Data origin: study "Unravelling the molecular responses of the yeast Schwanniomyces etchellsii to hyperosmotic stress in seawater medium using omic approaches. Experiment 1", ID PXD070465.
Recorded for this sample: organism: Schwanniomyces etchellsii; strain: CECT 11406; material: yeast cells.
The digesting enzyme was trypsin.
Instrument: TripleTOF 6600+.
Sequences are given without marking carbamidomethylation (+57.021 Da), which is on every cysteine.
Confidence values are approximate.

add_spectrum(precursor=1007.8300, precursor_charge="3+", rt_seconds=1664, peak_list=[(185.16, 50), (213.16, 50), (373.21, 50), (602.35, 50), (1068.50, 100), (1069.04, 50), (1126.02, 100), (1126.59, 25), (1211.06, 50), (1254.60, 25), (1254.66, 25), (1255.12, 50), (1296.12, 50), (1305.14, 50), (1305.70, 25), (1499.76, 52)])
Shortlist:
1. VLAETSGLDPSETLSTMYAQHSTEGGLVK	90%
Chemical formula: C129H209N33O48S | Precursor mass error: +1.1 ppm | Intensity explained: 69% | Backbone bonds with an ion: 8 of 28 | Precursor neutral mass: 3020.468 Da | Order taken from the database: V1-L2, A3-E4, G7-L8, P10-Y18, A19-T23, E24-K29
Assigned peaks:
185.16 → a2
213.16 → b2
602.35 → y6
1068.50 → y20²⁺
1126.02 → y21²⁺
1126.59 → y11
1211.06 → y23²⁺
1254.60 → y24²⁺
1296.12 → y25-H2O²⁺
1305.14 → y25²⁺